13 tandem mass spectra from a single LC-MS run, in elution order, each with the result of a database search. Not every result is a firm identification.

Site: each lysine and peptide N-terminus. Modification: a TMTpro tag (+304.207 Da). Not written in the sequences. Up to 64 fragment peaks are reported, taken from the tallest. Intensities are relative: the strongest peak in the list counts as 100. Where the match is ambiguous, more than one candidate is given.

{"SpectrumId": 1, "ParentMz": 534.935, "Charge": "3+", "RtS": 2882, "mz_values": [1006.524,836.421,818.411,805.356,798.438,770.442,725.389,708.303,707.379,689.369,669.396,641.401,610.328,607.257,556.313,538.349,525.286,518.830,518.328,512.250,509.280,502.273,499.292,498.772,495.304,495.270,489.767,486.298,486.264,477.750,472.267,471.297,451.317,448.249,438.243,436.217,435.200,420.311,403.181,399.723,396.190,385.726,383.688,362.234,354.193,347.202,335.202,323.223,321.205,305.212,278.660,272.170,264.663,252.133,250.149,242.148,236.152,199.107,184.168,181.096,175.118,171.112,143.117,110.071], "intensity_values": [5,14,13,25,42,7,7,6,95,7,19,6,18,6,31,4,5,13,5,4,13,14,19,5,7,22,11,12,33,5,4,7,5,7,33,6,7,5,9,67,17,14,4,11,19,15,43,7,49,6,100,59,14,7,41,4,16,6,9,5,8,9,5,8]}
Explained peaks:
  110.071 immonium H
  143.117 internal GL-CO
  171.112 internal GL
  175.118 y1
  181.096 internal PT-H2O
  199.107 internal PT
  250.149 b2++
  272.170 y2
  278.660 b3++
  305.212 cleaved tag
  335.202 b4++
  354.193 y7-H3PO4++
  362.234 b1
  399.723 b5++
  403.181 y7++
  438.243 y4-H3PO4
  448.249 b6++
  471.297 a2
  489.767 b7-H2O++
  498.772 b7++
  499.292 b2
  502.273 prec-H3PO4+++
  509.280 y5-H3PO4
  525.286 b8-H2O++
  556.313 b3
  607.257 y5
  610.328 y6-H3PO4
  641.401 a4
  669.396 b4
  707.379 y7-H3PO4
  708.303 y6
  770.442 a5
  798.438 b5
  805.356 y7
  836.421 y8-H3PO4
  1006.524 y10-H3PO4
Peptide: GHGLEPTAPS[+79.9663]PR
ID confidence: 98%
Close rivals: none
Share of listed intensity explained: 71%; Bond coverage: 9 of 11; Measured neutral mass: 1601.783 Da

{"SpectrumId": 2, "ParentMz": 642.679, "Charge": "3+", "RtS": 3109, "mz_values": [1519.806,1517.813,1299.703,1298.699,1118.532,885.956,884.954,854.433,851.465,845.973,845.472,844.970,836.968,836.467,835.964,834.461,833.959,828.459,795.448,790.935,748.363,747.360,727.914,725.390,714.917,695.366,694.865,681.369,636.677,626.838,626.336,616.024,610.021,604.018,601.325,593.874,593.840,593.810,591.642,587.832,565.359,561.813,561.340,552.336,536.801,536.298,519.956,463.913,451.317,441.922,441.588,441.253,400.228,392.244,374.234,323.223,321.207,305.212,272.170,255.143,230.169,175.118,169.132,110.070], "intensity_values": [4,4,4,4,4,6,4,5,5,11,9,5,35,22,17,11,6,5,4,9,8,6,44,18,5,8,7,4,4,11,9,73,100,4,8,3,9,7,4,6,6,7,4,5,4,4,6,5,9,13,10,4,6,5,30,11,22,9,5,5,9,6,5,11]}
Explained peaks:
  175.118 y1
  255.143 y2-NH3
  272.170 y2
  305.212 cleaved tag
  400.228 y3
  536.801 b4++
  552.336 b5-H3PO4++
  601.325 b5++
  610.021 prec-H3PO4+++
  636.677 prec-H2O+++
  714.917 b8-H3PO4++
  725.390 y6
  727.914 y10++
  854.433 y7
  1298.699 b6
  1299.703 b6 isotope
Peptide: S[+79.9663]PAKEPVEQPR
ID confidence: 98%
Close rivals: none
Share of listed intensity explained: 33%; Bond coverage: 7 of 10; Measured neutral mass: 1925.015 Da

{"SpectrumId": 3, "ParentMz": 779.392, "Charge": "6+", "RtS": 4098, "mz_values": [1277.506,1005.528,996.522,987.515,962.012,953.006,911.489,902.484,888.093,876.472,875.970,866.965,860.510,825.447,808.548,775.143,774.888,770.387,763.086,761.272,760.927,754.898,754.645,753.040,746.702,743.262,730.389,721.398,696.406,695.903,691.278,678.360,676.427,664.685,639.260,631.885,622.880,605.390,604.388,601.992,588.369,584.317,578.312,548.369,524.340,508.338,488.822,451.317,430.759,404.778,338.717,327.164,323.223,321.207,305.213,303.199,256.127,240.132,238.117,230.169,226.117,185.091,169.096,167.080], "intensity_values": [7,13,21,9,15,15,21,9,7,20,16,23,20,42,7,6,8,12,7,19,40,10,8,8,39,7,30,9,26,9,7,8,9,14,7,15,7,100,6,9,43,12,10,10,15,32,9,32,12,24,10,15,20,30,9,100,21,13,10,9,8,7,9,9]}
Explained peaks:
  167.080 internal SP-H2O
  169.096 internal PA
  185.091 internal SP
  226.117 internal PQ
  238.117 internal SPA-H2O
  240.132 internal PAA
  256.127 internal SPA
  303.199 y3++
  305.213 cleaved tag
  327.164 internal TPQ
  338.717 y4++
  404.778 b2++
  430.759 y6++
  451.317 y1
  488.822 b4++
  508.338 y2
  524.340 b5++
  588.369 b6++
  605.390 y3
  622.880 b7-H2O++
  631.885 b7++
  676.427 y4
  696.406 b8++
  760.927 b9++
  808.548 b2
  825.447 b10++
  860.510 y6
  866.965 b11-H2O++
  875.970 b11++
  876.472 b11++ isotope
  902.484 b12-H2O++
  911.489 b12++
  953.006 b13-H2O++
  962.012 b13++
  996.522 b14-H2O++
  1005.528 b14++
Peptide: AKPAAQSEEETATSPAAS[+79.9663]PTPQSAERSPSQEPSAPGK with an M+1 precursor
ID confidence: 25%
Close rivals: AKPAAQSEEETATSPAASPTPQSAERS[+79.9663]PSQEPSAPGK with an M+1 precursor, probability 25%; AKPAAQSEEETATSPAASPT[+79.9663]PQSAERSPSQEPSAPGK with an M+1 precursor, probability 10%; AKPAAQSEEETATS[+79.9663]PAASPTPQSAERSPSQEPSAPGK with an M+1 precursor, probability 10%
The site of the modification is ambiguous.
Measured neutral mass: 4670.308 Da (M+1 peak)

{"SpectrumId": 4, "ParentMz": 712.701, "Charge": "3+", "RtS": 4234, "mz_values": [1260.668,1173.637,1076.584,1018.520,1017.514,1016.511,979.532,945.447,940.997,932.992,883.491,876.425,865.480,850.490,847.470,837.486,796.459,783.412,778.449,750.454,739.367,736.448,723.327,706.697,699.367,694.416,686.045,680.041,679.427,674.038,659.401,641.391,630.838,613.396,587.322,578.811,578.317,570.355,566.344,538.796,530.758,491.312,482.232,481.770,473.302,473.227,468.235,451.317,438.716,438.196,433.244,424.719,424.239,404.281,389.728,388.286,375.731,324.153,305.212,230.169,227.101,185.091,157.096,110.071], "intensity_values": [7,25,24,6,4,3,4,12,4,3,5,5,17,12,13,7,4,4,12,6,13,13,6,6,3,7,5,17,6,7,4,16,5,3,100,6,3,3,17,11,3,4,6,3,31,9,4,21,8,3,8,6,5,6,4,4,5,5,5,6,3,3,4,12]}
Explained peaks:
  110.071 immonium H
  157.096 internal SP-CO
  185.091 internal SP
  227.101 internal PE
  305.212 cleaved tag
  324.153 internal PPE
  389.728 b5-H3PO4++
  404.281 b1
  433.244 b6-H3PO4++
  438.196 internal PPEN
  438.716 b5++
  451.317 y1
  473.227 b6-H2O++
  473.302 b2-H3PO4
  481.770 b7-H3PO4++
  482.232 b6++
  530.758 b7++
  538.796 y7++
  566.344 y2
  570.355 b3-H3PO4
  578.317 y8-H2O++
  578.811 y8-NH3++
  587.322 y8++
  630.838 y9++
  641.391 b4-H3PO4
  679.427 y3
  680.041 prec-H3PO4+++
  699.367 y10++
  706.697 prec-H2O+++
  736.448 y4
  739.367 b4
  778.449 b5-H3PO4
  783.412 y12++
  850.490 y5
  865.480 b6-H3PO4
  876.425 b5
  945.447 b6-H2O
  979.532 y6
  1076.584 y7
  1173.637 y8
  1260.668 y9
Peptide: VS[+79.9663]PAHSPPENGLDK
ID confidence: 98%
Close rivals: none
Share of listed intensity explained: 80%; Bond coverage: 12 of 13; Measured neutral mass: 2135.081 Da

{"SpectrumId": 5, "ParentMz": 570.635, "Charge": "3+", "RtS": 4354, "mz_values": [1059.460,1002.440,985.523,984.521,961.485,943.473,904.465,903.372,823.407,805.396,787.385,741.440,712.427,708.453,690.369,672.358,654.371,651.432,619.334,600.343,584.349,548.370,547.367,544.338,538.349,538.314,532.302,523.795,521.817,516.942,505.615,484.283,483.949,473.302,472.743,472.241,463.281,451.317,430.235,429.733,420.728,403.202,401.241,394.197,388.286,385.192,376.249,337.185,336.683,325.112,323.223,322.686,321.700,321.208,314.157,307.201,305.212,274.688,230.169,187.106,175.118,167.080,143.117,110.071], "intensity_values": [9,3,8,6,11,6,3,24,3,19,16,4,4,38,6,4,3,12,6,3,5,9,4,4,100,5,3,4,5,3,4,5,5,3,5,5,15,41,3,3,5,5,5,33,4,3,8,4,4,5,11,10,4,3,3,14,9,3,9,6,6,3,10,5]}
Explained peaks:
  305.212 cleaved tag
  376.249 b1
  451.317 y1
  463.281 b2
  532.302 b3-H3PO4
  538.349 y2
  619.334 b4-H3PO4
  651.432 y3
  690.369 b5-H3PO4
  708.453 y4
  805.396 b6-H3PO4
  903.372 b6
  904.465 b7-H3PO4
  961.485 b8-H3PO4
  1002.440 b7
  1059.460 b8
Peptide: ASS[+79.9663]SADVGISK
ID confidence: 50%
Close rivals: ASSS[+79.9663]ADVGISK, probability 45%
The site of the modification is ambiguous.
Measured neutral mass: 1708.883 Da

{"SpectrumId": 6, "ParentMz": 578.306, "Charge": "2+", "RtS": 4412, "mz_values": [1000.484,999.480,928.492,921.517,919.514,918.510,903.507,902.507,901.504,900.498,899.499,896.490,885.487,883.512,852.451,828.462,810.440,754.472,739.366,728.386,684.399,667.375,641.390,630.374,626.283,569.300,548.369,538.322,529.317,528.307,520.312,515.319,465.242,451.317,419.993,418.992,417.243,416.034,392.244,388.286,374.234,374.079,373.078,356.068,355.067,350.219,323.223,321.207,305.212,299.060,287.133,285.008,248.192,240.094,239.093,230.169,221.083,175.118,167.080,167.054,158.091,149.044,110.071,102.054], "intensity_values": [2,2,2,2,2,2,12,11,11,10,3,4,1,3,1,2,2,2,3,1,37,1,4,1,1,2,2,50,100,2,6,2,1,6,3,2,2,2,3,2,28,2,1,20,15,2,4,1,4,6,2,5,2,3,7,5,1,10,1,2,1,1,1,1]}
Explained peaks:
  102.054 immonium E
  158.091 y1-NH3
  175.118 y1
  287.133 y2-NH3
  305.212 cleaved tag
  417.243 y3
  528.307 b3-H3PO4
  529.317 prec-H3PO4++
  569.300 prec-H2O++
  626.283 b3
  641.390 b4-H3PO4
  667.375 y6-NH3
  684.399 y6
  739.366 b4
  754.472 b5-H3PO4
  852.451 b5
  883.512 b6-H3PO4
Peptide: S[+79.9663]PGLLER
ID confidence: 99%
Close rivals: none
Share of listed intensity explained: 41%; Bond coverage: 5 of 6; Measured neutral mass: 1154.597 Da

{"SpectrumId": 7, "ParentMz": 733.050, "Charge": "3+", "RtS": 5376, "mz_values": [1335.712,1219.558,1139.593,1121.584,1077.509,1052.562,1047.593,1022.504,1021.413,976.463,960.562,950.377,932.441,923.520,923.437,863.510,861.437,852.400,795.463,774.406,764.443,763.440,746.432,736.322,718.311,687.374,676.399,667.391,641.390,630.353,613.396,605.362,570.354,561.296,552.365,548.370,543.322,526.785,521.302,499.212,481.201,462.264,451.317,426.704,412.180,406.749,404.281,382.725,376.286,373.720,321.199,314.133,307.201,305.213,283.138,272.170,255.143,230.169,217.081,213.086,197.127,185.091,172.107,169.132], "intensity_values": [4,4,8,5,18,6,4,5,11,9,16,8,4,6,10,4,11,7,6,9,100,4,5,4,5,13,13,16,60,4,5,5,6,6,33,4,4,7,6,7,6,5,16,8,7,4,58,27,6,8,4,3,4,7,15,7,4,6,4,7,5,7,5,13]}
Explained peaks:
  169.132 internal PV-CO
  185.091 internal SP
  197.127 internal PV
  213.086 internal PD
  217.081 internal ES
  283.138 internal PGQ
  305.213 cleaved tag
  314.133 internal ESP
  373.720 y4-H2O++
  376.286 a1
  382.725 y4++
  404.281 b1
  412.180 internal PGQE
  451.317 y1
  499.212 internal PGQES
  552.365 y2
  570.354 b3-H3PO4
  641.390 b4-H3PO4
  667.391 y3
  746.432 y4-H2O
  764.443 y4
  795.463 b6-H3PO4
  863.510 y5
  923.520 b7-H3PO4
  960.562 y6
  1047.593 y7
  1052.562 b8-H3PO4
  1139.593 b9-H3PO4
  1219.558 b9-H2O
  1335.712 b11-H3PO4
Peptide: VPS[+79.9663]APGQESPVPDTK
ID confidence: 98%
Close rivals: none
Share of listed intensity explained: 67%; Bond coverage: 8 of 14; Measured neutral mass: 2196.128 Da

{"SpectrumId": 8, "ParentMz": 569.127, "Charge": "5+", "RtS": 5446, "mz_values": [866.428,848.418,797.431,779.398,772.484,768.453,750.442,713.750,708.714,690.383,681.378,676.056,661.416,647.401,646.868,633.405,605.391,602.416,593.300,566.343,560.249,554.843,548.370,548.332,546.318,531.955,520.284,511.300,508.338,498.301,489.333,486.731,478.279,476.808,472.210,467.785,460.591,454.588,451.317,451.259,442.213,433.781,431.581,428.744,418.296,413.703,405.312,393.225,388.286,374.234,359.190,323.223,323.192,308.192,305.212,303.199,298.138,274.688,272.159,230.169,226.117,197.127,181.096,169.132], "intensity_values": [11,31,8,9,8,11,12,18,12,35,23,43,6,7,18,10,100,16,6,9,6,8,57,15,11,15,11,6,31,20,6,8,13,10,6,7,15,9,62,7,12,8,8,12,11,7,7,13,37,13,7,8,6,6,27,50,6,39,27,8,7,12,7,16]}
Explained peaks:
  303.199 y3++
  305.212 cleaved tag
  433.781 b2++
  451.317 y1
  498.301 b3++
  508.338 y2
  554.843 b4++
  605.391 y3
  633.405 y6++
  646.868 b6-H3PO4++
  647.401 internal VDK
  661.416 internal DKL
  690.383 b7-H3PO4++
  708.714 b10+++
  797.431 b9-H3PO4++
Peptide: KEELS[+79.9663]DSVDKLPGK
ID confidence: 85%
Close rivals: KEELSDS[+79.9663]VDKLPGK, probability 10%
The site of the modification is ambiguous.
Share of listed intensity explained: 38%; Bond coverage: 8 of 13; Measured neutral mass: 2840.599 Da

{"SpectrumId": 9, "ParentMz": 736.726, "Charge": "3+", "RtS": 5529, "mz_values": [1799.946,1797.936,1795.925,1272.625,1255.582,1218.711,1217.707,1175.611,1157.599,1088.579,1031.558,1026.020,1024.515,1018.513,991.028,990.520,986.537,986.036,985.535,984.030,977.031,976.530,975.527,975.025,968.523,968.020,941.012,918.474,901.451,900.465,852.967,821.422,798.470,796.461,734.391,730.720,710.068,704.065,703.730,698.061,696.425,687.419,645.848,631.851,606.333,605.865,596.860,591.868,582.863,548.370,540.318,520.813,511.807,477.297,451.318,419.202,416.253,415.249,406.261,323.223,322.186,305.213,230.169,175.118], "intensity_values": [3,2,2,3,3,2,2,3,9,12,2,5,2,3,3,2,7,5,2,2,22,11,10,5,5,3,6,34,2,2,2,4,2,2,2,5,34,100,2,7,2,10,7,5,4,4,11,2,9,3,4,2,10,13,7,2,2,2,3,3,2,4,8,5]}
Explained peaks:
  175.118 y1
  305.213 cleaved tag
  322.186 y2
  406.261 b1
  419.202 y3-NH3
  477.297 b3++
  511.807 b4-H3PO4++
  540.318 b5-H3PO4++
  596.860 b6-H3PO4++
  606.333 y5
  645.848 b6++
  704.065 prec-H3PO4+++
  730.720 prec-H2O+++
  734.391 y6
  821.422 y7
  852.967 y13-H3PO4++
  900.465 y8-H2O
  901.451 y8-NH3
  918.474 y8
  1031.558 y9
  1088.579 y10
  1157.599 y11-H3PO4
  1255.582 y11
  1272.625 y12-H3PO4
Peptide: TKDS[+79.9663]GLPSQGLNFR
ID confidence: 99%
Close rivals: none
Share of listed intensity explained: 54%; Bond coverage: 10 of 13; Measured neutral mass: 2207.156 Da

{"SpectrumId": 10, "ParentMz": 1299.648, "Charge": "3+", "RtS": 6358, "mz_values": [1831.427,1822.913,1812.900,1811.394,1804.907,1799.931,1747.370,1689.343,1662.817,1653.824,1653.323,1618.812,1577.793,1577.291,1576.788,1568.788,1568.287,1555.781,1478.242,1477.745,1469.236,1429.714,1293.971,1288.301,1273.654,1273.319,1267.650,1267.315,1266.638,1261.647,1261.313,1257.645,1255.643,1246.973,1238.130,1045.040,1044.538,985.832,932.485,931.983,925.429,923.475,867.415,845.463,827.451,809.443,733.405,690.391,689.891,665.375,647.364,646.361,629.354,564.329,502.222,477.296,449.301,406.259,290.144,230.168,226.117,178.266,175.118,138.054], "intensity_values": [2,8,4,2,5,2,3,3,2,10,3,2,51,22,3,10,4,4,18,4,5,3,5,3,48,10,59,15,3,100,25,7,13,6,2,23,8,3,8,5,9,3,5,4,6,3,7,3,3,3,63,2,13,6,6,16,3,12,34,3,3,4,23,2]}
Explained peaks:
  175.118 y1
  290.144 y2
  406.259 b1
  449.301 a2
  477.296 b2
  502.222 y4
  564.329 b3
  647.364 b4-H3PO4
  689.891 y12++
  690.391 y12++ isotope
  733.405 y13++
  845.463 b6-H3PO4
  923.475 y17-NH3++
  925.429 b6-H2O
  931.983 y17++
  932.485 y17++ isotope
  1044.538 y19++
  1293.971 prec-NH3+++
  1469.236 y28-NH3++
  1477.745 y28++
  1568.287 y30-NH3++
  1568.788 y30-NH3++ isotope
  1576.788 y30++
  1689.343 b30-H2O++
  1812.900 b33-H3PO4++
Peptide: TAST[+79.9663]PTPPQTGGSLEPQPNGESPQVAVIIRPDDR
ID confidence: 45%
Close rivals: TASTPT[+79.9663]PPQTGGSLEPQPNGESPQVAVIIRPDDR, probability 40%
The site of the modification is ambiguous.
Measured neutral mass: 3895.922 Da

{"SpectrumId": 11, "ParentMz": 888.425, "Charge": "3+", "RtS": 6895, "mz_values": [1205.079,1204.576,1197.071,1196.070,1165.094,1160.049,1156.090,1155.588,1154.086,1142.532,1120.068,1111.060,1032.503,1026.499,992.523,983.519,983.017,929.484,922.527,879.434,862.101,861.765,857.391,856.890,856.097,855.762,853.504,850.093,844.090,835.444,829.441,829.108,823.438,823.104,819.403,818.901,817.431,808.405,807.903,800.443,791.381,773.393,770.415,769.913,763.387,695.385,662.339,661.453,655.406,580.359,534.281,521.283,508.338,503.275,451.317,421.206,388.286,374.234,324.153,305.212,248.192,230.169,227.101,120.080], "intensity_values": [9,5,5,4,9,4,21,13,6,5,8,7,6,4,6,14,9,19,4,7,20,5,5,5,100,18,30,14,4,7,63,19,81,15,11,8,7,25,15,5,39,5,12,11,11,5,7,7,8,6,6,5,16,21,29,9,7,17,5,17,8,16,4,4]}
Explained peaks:
  120.080 immonium F
  305.212 cleaved tag
  451.317 y1
  503.275 b2-H3PO4
  508.338 y2
  655.406 y3
  662.339 y8++
  769.913 y11-H3PO4++
  770.415 y11-H3PO4++ isotope
  773.393 b11-H3PO4++
  800.443 b5-H3PO4
  818.901 y11++
  819.403 y11++ isotope
  853.504 y5
  855.762 prec-H3PO4+++
  856.890 b12-H3PO4++
  857.391 b12-H3PO4++ isotope
  922.527 y6-H3PO4
  929.484 b6-H3PO4
  983.017 y15-H3PO4++
  983.519 y15-H3PO4++ isotope
  1155.588 b8-H3PO4
Peptide: S[+79.9663]EPSLEPESFRS[+79.9663]PTFGK
ID confidence: 75%
Close rivals: SEPS[+79.9663]LEPESFRS[+79.9663]PTFGK, probability 20%
The site of the modification is ambiguous.
Measured neutral mass: 2662.253 Da

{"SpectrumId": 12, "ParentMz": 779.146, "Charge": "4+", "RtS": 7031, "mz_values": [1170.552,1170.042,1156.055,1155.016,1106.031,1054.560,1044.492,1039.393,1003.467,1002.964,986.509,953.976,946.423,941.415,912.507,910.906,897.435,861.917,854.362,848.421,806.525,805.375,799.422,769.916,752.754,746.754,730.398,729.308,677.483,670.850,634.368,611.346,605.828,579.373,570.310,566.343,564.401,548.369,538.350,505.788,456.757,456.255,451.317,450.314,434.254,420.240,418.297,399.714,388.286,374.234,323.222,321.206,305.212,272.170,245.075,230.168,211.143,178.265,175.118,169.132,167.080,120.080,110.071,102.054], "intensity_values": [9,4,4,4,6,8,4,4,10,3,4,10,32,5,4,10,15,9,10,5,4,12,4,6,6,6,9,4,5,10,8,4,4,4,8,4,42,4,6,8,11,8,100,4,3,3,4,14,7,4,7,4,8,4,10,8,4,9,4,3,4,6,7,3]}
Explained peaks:
  102.054 immonium E
  110.071 immonium H
  245.075 internal DE
  305.212 cleaved tag
  451.317 y1
  564.401 y2
  677.483 y3
  729.308 b3
  805.375 b12-H3PO4++
  806.525 y4
  854.362 b12++
  861.917 b13-H3PO4++
  897.435 b14-H3PO4++
  910.906 b13++
  946.423 b14++
  953.976 b15-H3PO4++
  986.509 b7-H3PO4
  1002.964 b15++
  1170.042 b19-H3PO4++
  1170.552 b19-H3PO4++ isotope
Peptide: S[+79.9663]QELGGQQDHQDLALTSDELLK
ID confidence: 85%
Close rivals: none
Share of listed intensity explained: 54%; Bond coverage: 9 of 21; Measured neutral mass: 3112.555 Da

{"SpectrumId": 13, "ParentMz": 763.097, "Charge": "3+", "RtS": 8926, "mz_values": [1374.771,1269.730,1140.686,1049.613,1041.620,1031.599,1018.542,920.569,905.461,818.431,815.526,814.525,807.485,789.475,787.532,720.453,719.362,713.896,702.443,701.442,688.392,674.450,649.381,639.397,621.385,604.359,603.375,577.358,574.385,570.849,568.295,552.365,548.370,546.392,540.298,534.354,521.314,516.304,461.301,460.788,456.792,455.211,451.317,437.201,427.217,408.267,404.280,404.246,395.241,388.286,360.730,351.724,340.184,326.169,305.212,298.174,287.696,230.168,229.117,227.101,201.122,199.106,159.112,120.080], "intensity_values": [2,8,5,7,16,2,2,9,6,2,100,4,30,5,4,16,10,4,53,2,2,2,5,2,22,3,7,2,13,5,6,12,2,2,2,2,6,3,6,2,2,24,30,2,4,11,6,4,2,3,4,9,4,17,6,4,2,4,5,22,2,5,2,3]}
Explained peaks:
  199.106 internal PE-CO
  201.122 internal LS
  227.101 internal PE
  229.117 internal EV
  305.212 cleaved tag
  326.169 internal PEV
  340.184 internal LPE
  360.730 y4-H3PO4++
  404.246 y5-H3PO4++
  404.280 b1
  451.317 y1
  455.211 internal PEVE
  460.788 y6-H3PO4++
  461.301 b2
  534.354 y2-H2O
  546.392 a3
  552.365 y2
  568.295 internal PEVEL
  574.385 b3
  621.385 y3-H3PO4
  674.450 a4
  702.443 b4
  719.362 y3
  720.453 y4-H3PO4
  787.532 a5
  807.485 y5-H3PO4
  815.526 b5
  818.431 y4
  905.461 y5
  920.569 y6-H3PO4
  1018.542 y6
  1041.620 b7
  1049.613 y7-H3PO4
  1140.686 b8
  1269.730 b9
  1374.771 y10-H3PO4
Peptide: VGIQLPEVELSVS[+79.9663]TK
ID confidence: 95%
Close rivals: none
Share of listed intensity explained: 82%; Bond coverage: 13 of 14; Measured neutral mass: 2286.269 Da

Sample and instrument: Sample conditions: fraction: 5. The digest was prepared with trypsin. Fragmentation by HCD.